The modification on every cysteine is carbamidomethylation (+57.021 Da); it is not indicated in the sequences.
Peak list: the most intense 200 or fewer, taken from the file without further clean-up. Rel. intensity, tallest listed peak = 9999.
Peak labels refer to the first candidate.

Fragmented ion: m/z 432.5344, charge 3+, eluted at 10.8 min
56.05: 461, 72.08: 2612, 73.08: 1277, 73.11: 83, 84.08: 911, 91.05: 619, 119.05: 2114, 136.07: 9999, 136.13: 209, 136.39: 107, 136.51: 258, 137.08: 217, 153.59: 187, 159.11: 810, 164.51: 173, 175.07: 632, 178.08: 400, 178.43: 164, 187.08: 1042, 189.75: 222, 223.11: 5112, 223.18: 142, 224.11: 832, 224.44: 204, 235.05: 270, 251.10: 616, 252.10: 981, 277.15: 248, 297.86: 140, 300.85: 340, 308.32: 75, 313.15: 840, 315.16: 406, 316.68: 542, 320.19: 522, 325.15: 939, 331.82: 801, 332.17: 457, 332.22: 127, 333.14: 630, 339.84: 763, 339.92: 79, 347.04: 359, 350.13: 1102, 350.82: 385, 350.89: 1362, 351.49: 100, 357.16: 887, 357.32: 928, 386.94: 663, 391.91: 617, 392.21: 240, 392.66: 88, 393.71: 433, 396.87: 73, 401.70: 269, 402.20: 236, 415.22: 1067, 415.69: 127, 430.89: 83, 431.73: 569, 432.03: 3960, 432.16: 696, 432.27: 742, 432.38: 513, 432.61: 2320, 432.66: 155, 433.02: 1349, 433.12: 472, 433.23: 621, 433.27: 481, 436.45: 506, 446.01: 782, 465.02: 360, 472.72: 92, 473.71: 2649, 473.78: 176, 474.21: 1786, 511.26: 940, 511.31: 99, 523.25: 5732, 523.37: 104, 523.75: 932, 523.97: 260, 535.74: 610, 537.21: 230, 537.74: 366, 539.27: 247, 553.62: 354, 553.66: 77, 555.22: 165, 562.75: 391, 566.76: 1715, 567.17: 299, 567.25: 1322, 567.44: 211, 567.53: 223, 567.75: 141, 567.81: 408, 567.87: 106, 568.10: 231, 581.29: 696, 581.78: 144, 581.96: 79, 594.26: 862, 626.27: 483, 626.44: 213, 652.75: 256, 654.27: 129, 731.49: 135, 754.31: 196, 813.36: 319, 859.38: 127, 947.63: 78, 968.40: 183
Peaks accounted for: imm(V) 72.08 | imm(K-NH3) 84.08 | imm(Y) 136.07 | y3-H2O^2 137.08 | a2 223.11 | b2 251.10 | internal VSGA 315.16 | b3-H2O 332.17 | y7-H2O^2 357.16 | y4 392.21 | y8^2 401.70 | y8^2 isotope 402.20 | y10^2 473.71 | y10^2 isotope 474.21 | y11^2 523.25 | y11^2 isotope 523.75 | y12^2 566.76 | y6 594.26 | y9 859.38
Proposed peptides:
  YSVSGAHSDTGSK [99%]
Formula: C53H82N16O22; Theoretical neutral mass: 1294.5790 Da; Cleavages seen: 7 of 12; Species: Haloferax mediterranei

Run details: This sample is of Haloferax mediterranei ATCC 33500 origin. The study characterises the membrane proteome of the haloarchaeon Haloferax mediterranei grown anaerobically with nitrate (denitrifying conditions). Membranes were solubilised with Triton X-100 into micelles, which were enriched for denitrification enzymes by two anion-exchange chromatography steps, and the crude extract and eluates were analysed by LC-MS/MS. Sample conditions: strain: R-4 (ATCC 33500); material: membrane fraction (detergent micelles); genotype: wild type; treatment: anaerobic with 50 mM nitrate (denitrifying); time: 6 days anaerobic incubation; medium: 20% salt water with 0.5% yeast extract; extract: Triton X-100 solubilised membrane proteins; method: reversed-phase peptide LC, positive ESI QTOF, Auto MS/MS. The digest was prepared with trypsin. The experiment used CID for fragmentation.